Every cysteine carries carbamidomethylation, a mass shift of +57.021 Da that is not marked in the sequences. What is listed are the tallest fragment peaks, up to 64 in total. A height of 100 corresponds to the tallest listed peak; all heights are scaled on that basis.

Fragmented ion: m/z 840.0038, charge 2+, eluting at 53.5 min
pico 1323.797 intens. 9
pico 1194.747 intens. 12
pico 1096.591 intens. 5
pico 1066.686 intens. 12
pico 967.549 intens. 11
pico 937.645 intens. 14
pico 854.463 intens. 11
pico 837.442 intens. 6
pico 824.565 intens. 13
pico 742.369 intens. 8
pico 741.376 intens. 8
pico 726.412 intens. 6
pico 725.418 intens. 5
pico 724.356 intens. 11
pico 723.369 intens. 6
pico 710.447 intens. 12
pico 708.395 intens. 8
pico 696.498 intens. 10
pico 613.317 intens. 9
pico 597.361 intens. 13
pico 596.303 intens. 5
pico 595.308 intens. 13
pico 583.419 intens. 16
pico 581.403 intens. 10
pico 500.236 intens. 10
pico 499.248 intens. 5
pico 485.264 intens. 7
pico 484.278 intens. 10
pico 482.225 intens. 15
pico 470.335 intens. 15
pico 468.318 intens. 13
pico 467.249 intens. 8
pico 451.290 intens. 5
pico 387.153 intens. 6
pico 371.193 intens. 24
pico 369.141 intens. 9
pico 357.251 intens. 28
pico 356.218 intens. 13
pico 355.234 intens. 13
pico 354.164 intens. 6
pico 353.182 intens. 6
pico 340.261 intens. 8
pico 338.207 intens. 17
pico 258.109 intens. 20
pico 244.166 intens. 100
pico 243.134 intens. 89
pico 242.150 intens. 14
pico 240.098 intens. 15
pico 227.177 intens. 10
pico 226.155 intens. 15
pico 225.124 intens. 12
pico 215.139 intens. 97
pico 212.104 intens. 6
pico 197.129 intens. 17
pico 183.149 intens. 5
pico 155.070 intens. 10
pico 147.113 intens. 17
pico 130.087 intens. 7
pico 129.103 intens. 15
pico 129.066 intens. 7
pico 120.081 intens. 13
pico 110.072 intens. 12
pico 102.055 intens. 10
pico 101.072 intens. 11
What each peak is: 147.113 (y1+); 244.166 (y2+); 357.251 (y3+); 470.335 (y4+); 583.419 (y5+); 696.498 (y6+); 824.565 (y7+); 937.645 (y8+); 1066.686 (y9+); 1194.747 (y10+); 1323.797 (y11+); 243.134 (b2+); 356.218 (b3+); 485.264 (b4+); 613.317 (b5+); 742.369 (b6+); 1096.591 (b9+); 129.103 (y1-H2O+); 130.087 (y1-NH3+); 226.155 (y2-H2O+); 225.124 (b2-H2O+); 338.207 (b3-H2O+); 467.249 (b4-H2O+); 595.308 (b5-H2O+); 724.356 (b6-H2O+); 837.442 (b7-H2O+); 102.055 (a1+); 215.139 (a2+); 227.177 (int(IL)); 240.098 (int(EQ-H2O)); 242.150 (int(LQ)); 258.109 (int(EQ)); 340.261 (int(ILL)); 353.182 (int(LEQ-H2O)); 355.234 (int(LQI)); 369.141 (int(EQE-H2O)); 371.193 (int(LEQ)); 387.153 (int(EQE)); 468.318 (int(LQIL)); 484.278 (int(ILEQ)); 499.248 (int(QELQ)); 500.236 (int(LEQE)); 101.072 (imm Q)
First choice: EILEQELQILLLPK
How sure: almost certain, 99%
Other candidates: none close
Modified residues: none
Formula: C78H135N17O23
Monoisotopic mass: 1677.9917 Da
Mass error: +0.8 ppm
Explained intensity: 80%
Protein: Peptide chain release factor 1 (prfA, A0A177PFF3)
Neutral mass: 1677.993 Da
Stretches of unproven order: E1-I2

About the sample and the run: The sample was prepared from Methylomonas sp. Cell lysate proteins (100 µg) in TEAB reduced with DTT, alkylated with IAA, trypsin-digested, desalted on Oasis HLB; nanoLC on PepMap C18 50 cm, 130 min gradient; Q Exactive Plus positive mode, data-dependent top 12. Sample conditions: strain: DH-1; material: cells; medium: nitrate mineral salts medium with 20% methane. The proteins had been digested by trypsin. The peptide ions were fragmented by HCD; the mass spectrometer was Q Exactive Plus.